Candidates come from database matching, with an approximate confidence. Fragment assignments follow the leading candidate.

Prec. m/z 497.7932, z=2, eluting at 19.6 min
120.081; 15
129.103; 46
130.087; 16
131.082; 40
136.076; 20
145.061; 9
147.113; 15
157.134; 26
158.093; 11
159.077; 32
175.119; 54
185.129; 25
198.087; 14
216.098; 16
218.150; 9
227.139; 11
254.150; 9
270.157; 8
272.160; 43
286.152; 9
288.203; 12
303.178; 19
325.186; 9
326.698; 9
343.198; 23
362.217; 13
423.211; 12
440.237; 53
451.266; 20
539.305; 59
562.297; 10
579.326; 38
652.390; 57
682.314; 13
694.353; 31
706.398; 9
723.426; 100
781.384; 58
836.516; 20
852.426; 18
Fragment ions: y1 at 175.119, y2 at 303.178, y3 at 440.237, y4 at 539.305, y4++ at 270.157, y5 at 652.390, y5++ at 326.698, y6 at 723.426, y6++ at 362.217, y7 at 836.516, b2 at 159.077, b3 at 272.160, b4 at 343.198, y1-NH3 at 158.093, y2-NH3 at 286.152, y3-NH3 at 423.211, y6-NH3 at 706.398, b3-H2O at 254.150, b4-H2O at 325.186, a2 at 131.082, internal-AI-CO at 157.134, internal-AI at 185.129
Proposed peptide: SAIALVHQR
Confidence: very strong
PTMs: none; Theoretical neutral mass: 993.5720 Da; Error: -0.1 ppm; Cleavages seen: 7 of 8; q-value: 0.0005

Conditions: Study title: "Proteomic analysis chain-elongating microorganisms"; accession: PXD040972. Recorded for this sample: organism: Clostridium kluyveri-dominated enrichment culture; material: cell pellet; medium: mineral medium. Protein cleavage by trypsin. The instrument was Q Exactive, and the fragmentation method was HCD.